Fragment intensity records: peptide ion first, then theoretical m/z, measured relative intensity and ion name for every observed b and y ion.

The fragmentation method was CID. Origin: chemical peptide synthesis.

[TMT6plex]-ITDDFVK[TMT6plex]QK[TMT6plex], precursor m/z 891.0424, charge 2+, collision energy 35
```
[343.254,16] "b1"
[376.276,15] "y1"
[444.302,6] "b2"
[480.834,2] "y4++"
[504.334,16] "y2"
[554.368,72] "y5++"
[559.329,68] "b3"
[611.882,70] "y6++"
[639.379,10] "b7++"
[669.395,5] "y7++"
[674.356,100] "b4"
[703.408,17] "b8++"
[719.919,26] "y8++"
[821.424,19] "b5"
[861.592,43] "y3"
[920.493,19] "b6"
[960.661,15] "y4"
[1107.729,92] "y5"
[1222.756,76] "y6"
[1277.751,15] "b7"
[1337.783,12] "y7"
[1405.809,14] "b8"
[1438.831,36] "y8"
```

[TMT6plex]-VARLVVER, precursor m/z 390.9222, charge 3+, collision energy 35
```
[175.119,78] "y1"
[202.119,2] "y3++"
[251.653,4] "y4++"
[278.692,70] "b3++"
[304.162,18] "y2"
[308.195,5] "y5++"
[329.239,17] "b1"
[335.234,12] "b4++"
[384.768,34] "b5++"
[400.276,17] "b2"
[403.230,49] "y3"
[421.764,11] "y7++"
[434.303,50] "b6++"
[498.824,100] "b7++"
[502.298,55] "y4"
[556.377,6] "b3"
[615.382,27] "y5"
[768.529,2] "b5"
[842.521,2] "y7"
[867.598,1] "b6"
```

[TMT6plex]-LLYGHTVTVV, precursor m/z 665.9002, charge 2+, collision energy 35
```
[407.245,9] "b5++"
[457.768,41] "b6++"
[507.303,50] "b7++"
[557.827,100] "b8++"
[607.361,62] "b9++"
[619.402,3] "b3"
[676.423,6] "b4"
[813.482,12] "b5"
[914.530,9] "b6"
[1013.598,12] "b7"
```